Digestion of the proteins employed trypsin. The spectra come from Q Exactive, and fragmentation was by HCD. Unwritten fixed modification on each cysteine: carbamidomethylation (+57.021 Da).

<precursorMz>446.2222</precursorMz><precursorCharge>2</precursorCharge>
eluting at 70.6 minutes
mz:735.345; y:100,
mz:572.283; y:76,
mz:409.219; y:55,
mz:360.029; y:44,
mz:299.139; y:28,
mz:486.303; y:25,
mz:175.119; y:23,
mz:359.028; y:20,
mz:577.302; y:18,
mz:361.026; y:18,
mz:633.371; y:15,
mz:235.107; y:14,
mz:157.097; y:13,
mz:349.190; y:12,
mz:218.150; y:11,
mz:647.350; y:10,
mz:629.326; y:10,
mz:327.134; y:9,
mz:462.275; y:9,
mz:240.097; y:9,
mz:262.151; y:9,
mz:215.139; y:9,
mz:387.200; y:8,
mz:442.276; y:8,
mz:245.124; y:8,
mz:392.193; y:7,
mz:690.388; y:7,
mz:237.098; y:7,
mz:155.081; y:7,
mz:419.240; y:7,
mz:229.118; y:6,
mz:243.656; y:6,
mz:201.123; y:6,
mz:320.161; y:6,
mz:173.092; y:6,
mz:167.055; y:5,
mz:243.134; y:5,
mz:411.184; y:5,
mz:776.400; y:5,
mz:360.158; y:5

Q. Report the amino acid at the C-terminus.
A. It is arginine (R).

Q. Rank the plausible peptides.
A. GVYYFSR (0.99)

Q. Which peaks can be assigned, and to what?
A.
157.097 → b2
175.119 → y1
235.107 → int(FS)
245.124 → y2-17
262.151 → y2
299.139 → int(YY-28)
320.161 → b3
327.134 → int(YY)
392.193 → y3-17
409.219 → y3
572.283 → y4
735.345 → y5

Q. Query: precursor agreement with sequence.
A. We calculate m/z 446.2216, so the error is +1.3 ppm.

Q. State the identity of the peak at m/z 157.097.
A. You are looking at b2 at m/z 157.097, which corresponds to the first 2 residues (GV), charge 1+.

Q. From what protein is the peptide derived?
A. Large ribosomal subunit protein uL30 (rpmD, O67562), residues 93 to 99.

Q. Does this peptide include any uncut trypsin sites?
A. No site was missed.